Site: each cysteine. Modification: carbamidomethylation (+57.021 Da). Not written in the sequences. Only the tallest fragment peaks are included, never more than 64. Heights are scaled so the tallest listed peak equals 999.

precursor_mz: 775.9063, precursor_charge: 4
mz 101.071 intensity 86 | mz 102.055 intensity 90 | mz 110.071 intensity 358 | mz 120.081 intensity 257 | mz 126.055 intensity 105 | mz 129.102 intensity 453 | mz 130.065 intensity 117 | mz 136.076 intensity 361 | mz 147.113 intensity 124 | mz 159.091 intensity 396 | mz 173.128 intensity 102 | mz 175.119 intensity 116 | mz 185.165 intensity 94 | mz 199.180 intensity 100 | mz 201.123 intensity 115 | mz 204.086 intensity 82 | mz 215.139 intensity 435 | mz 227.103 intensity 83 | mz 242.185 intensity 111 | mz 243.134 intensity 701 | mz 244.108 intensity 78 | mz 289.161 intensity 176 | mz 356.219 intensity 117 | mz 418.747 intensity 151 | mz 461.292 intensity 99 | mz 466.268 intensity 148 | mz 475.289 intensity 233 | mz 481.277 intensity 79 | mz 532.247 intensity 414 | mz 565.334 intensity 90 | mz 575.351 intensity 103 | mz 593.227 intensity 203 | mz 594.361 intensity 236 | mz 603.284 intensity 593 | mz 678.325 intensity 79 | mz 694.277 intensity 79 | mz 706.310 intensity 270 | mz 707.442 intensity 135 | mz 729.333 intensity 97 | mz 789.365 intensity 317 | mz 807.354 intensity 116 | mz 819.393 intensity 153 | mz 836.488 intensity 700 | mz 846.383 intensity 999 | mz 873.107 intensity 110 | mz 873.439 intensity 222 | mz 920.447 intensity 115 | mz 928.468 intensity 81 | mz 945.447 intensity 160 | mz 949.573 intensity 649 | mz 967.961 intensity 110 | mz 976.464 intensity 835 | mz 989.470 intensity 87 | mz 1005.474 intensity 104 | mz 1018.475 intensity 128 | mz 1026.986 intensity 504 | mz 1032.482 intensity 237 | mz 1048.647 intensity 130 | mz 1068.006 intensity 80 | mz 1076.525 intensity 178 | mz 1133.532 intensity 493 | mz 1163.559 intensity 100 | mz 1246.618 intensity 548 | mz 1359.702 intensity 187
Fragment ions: y7 846.383, y17^2+ 976.464, b2 243.134, b8 836.488, b9 949.573, y5 603.284, y11 1246.618, y18^2+ 1026.986, y10 1133.532, a2 215.139, y4 532.247, immonium W 159.091, immonium H 110.071, y6 789.365, internal PENDHI 706.310, y9 1032.482, b9^2+ 475.289, y24^3+ isotope 873.439, internal PENDH 593.227, y12 1359.702, y19^2+ 1076.525, y2 289.161, y8 945.447, b8^2+ 418.747, internal PPSAL 466.268, b10 1048.647, y18-NH3^2+ 1018.475, b3 356.219, y1 175.119, internal VT 201.123, internal IK 242.185, y24^3+ 873.107, y17-NH3^2+ 967.961, b11^2+ 575.351, internal VT-CO 173.128, internal PPSALV 565.334, immonium E 102.055, internal PE 227.103, y19-NH3^2+ 1068.006, internal GW 244.108
Peptide call: IEIKPPSALVTPENDHIITSVGWANENR
Confidence: confident, 99%
Chemical formula: C137H218N38O44
Monoisotopic mass: 3099.5989 Da
Mass error: -0.9 ppm
Intensity explained: 78%
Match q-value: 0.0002

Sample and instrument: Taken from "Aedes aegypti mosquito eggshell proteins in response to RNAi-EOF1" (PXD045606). The sample was taken from Aedes aegypti aegypti. The peptides come from proteins digested with trypsin. The mass spectrometer used for acquisition was Q Exactive Plus.